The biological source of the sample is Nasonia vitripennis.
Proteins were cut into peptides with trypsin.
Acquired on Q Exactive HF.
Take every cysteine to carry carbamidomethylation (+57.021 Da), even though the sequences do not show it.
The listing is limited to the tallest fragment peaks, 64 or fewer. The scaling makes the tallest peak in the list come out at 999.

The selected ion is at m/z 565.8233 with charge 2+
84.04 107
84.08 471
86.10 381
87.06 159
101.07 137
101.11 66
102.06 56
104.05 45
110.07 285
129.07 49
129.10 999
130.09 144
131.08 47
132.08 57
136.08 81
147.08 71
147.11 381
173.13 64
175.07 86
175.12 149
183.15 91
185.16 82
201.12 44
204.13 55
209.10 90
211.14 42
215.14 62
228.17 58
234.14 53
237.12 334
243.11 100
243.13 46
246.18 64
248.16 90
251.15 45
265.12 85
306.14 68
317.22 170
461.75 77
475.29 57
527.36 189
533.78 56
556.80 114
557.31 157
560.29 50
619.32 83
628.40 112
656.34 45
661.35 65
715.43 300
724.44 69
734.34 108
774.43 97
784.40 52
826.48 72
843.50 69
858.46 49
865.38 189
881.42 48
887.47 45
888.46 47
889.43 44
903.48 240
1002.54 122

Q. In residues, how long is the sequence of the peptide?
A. A total of 10 residues.

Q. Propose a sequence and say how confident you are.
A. KVELADQVTK
Estimated probability: 99%

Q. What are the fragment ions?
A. y(1) 147.11 | y(2) 248.16 | y(4) 475.29 | y(6) 661.35 | y(7) 774.43 | y(8) 903.48 | y(9) 1002.54 | b(2) 228.17 | y(1)-H2O 129.10 | y(1)-NH3 130.09 | b(2)-NH3 211.14 | a(1) 101.11 | prec-NH3²⁺ 557.31 | imm(E-H2O) 84.04 | imm(K-NH3) 84.08 | imm(L/I) 86.10 | imm(Q) 101.07 | imm(E) 102.06
Apparently also in the isolation window: SSNQSTPIAVK, charge 2, m/z 566.30; its peaks: b(2) 175.07 | y(2) 246.18 | y(3) 317.22 | y(5) 527.36 | y(6) 628.40 | y(7) 715.43